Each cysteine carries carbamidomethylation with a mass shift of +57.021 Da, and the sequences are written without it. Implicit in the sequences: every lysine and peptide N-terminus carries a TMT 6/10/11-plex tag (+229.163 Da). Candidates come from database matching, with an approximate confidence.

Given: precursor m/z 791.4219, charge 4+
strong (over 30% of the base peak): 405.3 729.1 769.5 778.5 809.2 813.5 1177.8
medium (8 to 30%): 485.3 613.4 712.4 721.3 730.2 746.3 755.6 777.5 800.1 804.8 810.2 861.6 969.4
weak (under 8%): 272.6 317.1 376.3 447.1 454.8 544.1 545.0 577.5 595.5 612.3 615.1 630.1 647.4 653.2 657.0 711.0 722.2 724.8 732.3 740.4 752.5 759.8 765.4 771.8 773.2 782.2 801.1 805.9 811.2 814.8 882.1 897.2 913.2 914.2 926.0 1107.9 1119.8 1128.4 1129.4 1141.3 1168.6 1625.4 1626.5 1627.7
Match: SPAPATGASGQASELAPSTADSAVPPAPAK
How sure: confident
Modifications: only the fixed ones
Molecular formula: C131[13C]8H226N34[15N]2O47
Explained intensity: 69%
Bonds covered: 15 of 29
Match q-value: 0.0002
Species: Mus musculus
Annotation: 376.3: y1 | 447.1: y2 | 544.1: y3 | 272.6: y3++ | 712.4: y5 | 809.2: y6 | 405.3: y6++ | 454.8: y7++ | 769.5: y14++ | 804.8: y15++ | 861.6: y16++ | 926.0: y17++ | 1141.3: y22++ | 317.1: b1 | 485.3: b3 | 653.2: b5 | 613.4: b12++ | 813.5: b16++ | 1177.8: b24++ | 721.3: b14++ or y13++ | 969.4: b9 or y18++ | 545.0: y3 M+1 | 810.2: y6 M+1

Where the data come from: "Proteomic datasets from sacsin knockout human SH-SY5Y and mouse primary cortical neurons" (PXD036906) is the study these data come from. Organism: Mus musculus. Digestion enzyme: trypsin. Fragmentation method: CID. Fragments were measured at unit resolution, so match them within 0.5 m/z.